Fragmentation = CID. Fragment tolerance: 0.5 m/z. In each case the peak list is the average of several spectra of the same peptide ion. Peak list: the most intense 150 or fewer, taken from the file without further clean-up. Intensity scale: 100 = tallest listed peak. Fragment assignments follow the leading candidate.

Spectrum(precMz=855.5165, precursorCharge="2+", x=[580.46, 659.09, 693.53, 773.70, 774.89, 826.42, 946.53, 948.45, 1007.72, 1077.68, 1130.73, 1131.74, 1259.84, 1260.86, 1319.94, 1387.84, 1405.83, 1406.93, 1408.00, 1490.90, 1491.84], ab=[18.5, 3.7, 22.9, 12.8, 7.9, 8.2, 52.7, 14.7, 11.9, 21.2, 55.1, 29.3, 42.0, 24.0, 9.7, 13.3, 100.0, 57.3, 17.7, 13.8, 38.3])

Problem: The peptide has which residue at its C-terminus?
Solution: K (lysine).

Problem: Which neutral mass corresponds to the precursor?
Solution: 1709.018 Da, i.e. (m/z − 1.00728) × 2.

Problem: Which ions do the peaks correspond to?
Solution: 580.46 y(2) | 693.53 y(3) | 946.53 b(6) | 1077.68 y(7) | 1130.73 b(8) | 1131.74 b(8) isotope | 1259.84 b(9) | 1260.86 b(9) isotope

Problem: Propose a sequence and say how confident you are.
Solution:
- [+304.2054]-SLQALEAIEK[+304.2054] | very high

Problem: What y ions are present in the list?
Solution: y2, y3 and y7.